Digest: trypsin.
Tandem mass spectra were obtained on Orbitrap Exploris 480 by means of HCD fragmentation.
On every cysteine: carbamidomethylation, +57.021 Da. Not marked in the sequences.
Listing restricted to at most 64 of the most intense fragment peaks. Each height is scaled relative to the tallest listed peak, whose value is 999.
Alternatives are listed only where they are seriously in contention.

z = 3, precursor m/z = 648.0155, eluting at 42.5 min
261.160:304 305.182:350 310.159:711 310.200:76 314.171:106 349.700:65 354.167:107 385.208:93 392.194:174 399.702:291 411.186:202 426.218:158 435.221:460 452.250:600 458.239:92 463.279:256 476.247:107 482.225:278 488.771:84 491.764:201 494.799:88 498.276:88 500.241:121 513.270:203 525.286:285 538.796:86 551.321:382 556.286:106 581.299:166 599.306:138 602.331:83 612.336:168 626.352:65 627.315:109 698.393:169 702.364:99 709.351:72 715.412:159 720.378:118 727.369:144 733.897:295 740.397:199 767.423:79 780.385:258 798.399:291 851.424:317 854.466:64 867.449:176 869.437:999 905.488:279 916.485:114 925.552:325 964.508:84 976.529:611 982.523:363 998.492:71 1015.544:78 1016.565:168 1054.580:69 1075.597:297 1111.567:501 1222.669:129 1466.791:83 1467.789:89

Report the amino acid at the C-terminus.
Lysine, written K.

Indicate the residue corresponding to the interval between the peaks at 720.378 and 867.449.
Observed 147.071, residue mass 147.068, matched to phenylalanine (F).

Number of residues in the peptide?
15 amino acid residues.

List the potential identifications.
#1 FLSQPFFVAK[Biotin]VFTGK (confidence 90%)

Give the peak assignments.
261.160 b2, 305.182 y3, 392.194 internal PFF, 435.221 y4-17, 452.250 y4, 458.239 b4-18, 476.247 b4, 488.771 y7(2+), 525.286 internal VAK[Biotin], 551.321 y5, 702.364 b6-18, 720.378 b6, 733.897 y11(2+), 867.449 b7, 905.488 y6, 976.529 y7, 1075.597 y8, 1222.669 y9, 1466.791 y11, 1467.789 y11+i